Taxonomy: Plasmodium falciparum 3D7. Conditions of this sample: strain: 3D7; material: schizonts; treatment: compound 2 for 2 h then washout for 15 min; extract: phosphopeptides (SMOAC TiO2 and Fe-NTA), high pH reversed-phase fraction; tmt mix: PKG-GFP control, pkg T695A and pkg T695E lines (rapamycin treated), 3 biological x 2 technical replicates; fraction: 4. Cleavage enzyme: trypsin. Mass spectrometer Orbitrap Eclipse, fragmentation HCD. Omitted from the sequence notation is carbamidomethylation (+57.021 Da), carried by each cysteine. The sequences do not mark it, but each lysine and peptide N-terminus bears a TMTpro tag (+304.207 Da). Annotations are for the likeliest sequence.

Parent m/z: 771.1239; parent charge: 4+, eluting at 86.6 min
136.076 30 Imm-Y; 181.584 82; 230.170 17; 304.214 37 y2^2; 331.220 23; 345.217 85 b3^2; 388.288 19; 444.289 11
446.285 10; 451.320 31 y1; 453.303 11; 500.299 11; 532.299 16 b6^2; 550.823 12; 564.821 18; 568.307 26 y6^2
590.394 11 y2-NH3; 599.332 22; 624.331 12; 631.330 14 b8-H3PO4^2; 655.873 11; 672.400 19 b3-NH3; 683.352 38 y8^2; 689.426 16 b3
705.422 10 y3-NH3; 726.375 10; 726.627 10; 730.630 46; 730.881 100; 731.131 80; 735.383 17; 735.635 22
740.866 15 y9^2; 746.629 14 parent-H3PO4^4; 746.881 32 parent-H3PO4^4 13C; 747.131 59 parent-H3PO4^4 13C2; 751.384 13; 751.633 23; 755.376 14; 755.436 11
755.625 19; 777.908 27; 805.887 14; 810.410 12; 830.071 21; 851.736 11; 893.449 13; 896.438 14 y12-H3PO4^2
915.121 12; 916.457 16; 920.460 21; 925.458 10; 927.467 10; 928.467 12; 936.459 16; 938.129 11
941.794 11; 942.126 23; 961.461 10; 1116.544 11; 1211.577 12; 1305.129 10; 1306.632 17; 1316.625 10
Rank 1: RLDM(+15.99)LNES(+79.97)LEDTESYYDRK
Est. probability: 99%
Modified residues: oxidation on M4 and phosphorylation on S8 | Intensity explained: 33% | Bond coverage: 7 of 18 | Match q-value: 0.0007 | Protein match: Regulator of nonsense transcripts 1, putative (PF3D7_1005500, A0A143ZY29) | Position in protein: 88-106 | Taxon: Plasmodium falciparum | Stretches of unproven order: R1-D3, M4-N6, E7-E10, T12-E13, S14-D17